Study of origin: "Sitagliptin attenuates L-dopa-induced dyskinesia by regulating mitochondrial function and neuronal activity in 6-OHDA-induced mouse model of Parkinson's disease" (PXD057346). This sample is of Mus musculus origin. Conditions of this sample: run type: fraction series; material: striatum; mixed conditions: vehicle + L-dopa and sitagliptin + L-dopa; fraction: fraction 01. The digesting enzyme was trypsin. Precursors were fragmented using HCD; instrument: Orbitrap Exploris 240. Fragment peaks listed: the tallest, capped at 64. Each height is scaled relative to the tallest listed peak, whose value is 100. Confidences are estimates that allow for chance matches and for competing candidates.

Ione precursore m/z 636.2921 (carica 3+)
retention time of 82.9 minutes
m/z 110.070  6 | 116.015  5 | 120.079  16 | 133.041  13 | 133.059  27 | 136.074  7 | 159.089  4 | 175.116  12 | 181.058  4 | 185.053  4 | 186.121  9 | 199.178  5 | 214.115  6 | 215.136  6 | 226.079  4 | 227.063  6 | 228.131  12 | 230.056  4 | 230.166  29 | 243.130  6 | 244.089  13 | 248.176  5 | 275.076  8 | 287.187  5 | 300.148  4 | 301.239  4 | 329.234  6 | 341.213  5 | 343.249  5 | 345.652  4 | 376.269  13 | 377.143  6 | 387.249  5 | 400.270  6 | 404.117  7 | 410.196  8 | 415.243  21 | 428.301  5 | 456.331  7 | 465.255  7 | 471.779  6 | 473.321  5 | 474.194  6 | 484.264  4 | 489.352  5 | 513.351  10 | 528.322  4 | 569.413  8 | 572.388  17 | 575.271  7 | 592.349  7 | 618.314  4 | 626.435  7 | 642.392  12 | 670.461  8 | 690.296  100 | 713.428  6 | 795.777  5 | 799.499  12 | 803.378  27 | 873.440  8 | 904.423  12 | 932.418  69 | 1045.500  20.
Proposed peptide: [+229.1629]-GQC[+57.0215]DLELINVC[+57.0215]NEN (99%)
Modifications: a TMT 6/10/11-plex tag on the N-terminus, carbamidomethylation on C3 and carbamidomethylation on C11
Monoisotopic mass: 1905.8764 Da
Mass error: -11.5 ppm
Share of listed intensity explained: 58%
Bonds covered: 8 of 13
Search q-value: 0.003
Specificity: one end was not made by the enzyme
Fragment annotation:
- y1 +N, 133.059
- b1 +[+229.1629]-G, 287.187
- b2 +Q, 415.243
- b3 +C[+57.0215], 575.271
- b4 +D, 690.296
- b5 +L, 803.378
- b6 +E, 932.418
- b7 +L, 1045.500
- y2-H2O, 244.089
- a2, 387.249
- a6, 904.423
- internal-NV-CO, 186.121
- internal-NV, 214.115
- internal-LE-CO, 215.136
- internal-IN, 228.131
- internal-LE, 243.130
- internal-C[+57.0215]N, 275.076
- internal-LIN, 341.213
- internal-QC[+57.0215]D, 404.117
- immonium C(cam), 133.041
- whole tag, 230.166